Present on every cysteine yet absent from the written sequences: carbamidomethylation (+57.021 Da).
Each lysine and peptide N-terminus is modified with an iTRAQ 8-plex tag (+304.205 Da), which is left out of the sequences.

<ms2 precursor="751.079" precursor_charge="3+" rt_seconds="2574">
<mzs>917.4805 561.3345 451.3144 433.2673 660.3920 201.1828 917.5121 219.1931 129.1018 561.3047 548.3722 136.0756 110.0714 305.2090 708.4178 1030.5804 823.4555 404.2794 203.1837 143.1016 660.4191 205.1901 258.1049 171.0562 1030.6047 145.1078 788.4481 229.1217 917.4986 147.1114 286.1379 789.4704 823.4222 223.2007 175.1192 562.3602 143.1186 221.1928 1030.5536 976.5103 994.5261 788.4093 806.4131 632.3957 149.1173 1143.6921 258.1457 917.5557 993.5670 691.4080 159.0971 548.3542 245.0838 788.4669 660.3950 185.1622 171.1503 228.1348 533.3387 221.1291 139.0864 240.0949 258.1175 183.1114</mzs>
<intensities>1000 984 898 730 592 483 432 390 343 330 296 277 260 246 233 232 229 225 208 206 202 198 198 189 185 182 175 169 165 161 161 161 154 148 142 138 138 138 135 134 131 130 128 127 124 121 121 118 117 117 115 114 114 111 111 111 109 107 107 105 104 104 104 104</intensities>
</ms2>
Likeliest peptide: QQVQELLDGLDEQK, 99%
Mods: only the fixed ones
Formula: C83[13C]14H163N25[15N]2O33
Calculated mass: 2250.2317 Da
Matched intensity: 32%
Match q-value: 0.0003
Organism: Felis catus
Observed mass: 2250.215 Da
Residues whose order the peaks leave open: L7-D8, G9-L10, E12-Q13
Peak labels:
b2 561.3345
y1 451.3144
b1 433.2673
y3 708.4178
b6 1030.5804
y4 823.4555
b4 788.4481
b5 917.4986
internal LDG 286.1379
y2-NH3 562.3602
y6-NH3 976.5103
y4-NH3 806.4131
a3 632.3957
y6 993.5670
b3 660.3950
a2 533.3387

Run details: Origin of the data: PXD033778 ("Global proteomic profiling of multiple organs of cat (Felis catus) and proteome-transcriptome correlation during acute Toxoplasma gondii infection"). The sample comes from Felis catus. Sample conditions: time: 7 days post-infection. The proteins underwent trypsin digestion. The mass spectrometer used for acquisition was TripleTOF 5600.